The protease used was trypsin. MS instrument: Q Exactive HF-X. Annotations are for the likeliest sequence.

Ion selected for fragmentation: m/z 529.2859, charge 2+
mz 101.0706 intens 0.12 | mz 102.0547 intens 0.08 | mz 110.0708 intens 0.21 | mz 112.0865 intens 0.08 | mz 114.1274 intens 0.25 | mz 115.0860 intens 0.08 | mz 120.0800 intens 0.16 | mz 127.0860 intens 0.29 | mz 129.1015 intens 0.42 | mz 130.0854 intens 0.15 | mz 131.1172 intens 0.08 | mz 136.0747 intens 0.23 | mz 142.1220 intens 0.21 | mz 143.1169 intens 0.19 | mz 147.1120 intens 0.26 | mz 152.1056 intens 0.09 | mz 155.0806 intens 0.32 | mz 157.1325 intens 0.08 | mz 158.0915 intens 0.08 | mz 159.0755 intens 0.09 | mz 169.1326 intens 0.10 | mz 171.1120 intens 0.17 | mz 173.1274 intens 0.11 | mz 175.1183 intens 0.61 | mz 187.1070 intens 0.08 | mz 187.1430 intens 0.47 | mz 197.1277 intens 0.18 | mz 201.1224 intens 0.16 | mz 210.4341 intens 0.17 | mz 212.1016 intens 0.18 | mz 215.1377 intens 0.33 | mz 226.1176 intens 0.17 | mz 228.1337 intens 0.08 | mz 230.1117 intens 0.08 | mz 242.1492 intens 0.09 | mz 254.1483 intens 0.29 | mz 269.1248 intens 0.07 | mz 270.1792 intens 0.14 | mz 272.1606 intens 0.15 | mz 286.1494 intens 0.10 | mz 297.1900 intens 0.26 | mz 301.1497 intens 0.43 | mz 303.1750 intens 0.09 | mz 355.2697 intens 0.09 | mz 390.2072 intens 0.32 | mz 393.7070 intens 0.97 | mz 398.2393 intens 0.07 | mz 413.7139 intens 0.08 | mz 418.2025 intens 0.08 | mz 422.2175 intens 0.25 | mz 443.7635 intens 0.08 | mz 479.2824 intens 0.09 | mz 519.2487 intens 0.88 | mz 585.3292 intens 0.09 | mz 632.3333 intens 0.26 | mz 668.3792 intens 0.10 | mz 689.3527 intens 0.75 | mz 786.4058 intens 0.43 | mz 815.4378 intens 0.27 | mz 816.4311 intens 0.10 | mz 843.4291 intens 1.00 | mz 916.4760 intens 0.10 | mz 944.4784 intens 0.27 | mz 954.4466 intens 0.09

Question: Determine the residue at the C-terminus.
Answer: Arginine [R].

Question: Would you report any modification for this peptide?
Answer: None.

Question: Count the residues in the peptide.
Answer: 10 residues in total.

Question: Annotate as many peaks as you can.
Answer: 101.0706 (immonium Q) | 102.0547 (immonium E) | 112.0865 (immonium R-NH3) | 127.0860 (int GP-CO) | 143.1169 (int GI-CO) | 155.0806 (int GP) | 158.0915 (y1-NH3) | 159.0755 (int TG) | 171.1120 (int GI) | 175.1183 (y1) | 187.1430 (a2) | 197.1277 (b2-H2O) | 212.1016 (int GPG) | 215.1377 (b2) | 254.1483 (b3-H2O) | 272.1606 (b3) | 286.1494 (y2-NH3) | 303.1750 (y2) | 390.2072 (y3) | 393.7070 (y7 2+) | 422.2175 (y8 2+) | 519.2487 (y4) | 632.3333 (y5) | 689.3527 (y6) | 786.4058 (y7) | 843.4291 (y8) | 944.4784 (y9)

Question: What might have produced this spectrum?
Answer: LTGPGIESQR (99%)

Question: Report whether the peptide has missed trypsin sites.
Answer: Zero missed sites.

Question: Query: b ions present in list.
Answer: b2 and b3.

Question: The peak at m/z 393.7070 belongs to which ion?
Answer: m/z 393.7070 represents y7 2+, namely the last 7 residues (PGIESQR), charge 2+.

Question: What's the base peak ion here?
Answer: m/z 843.4291 is due to y8, that is, the last 8 residues (GPGIESQR), charge 1+.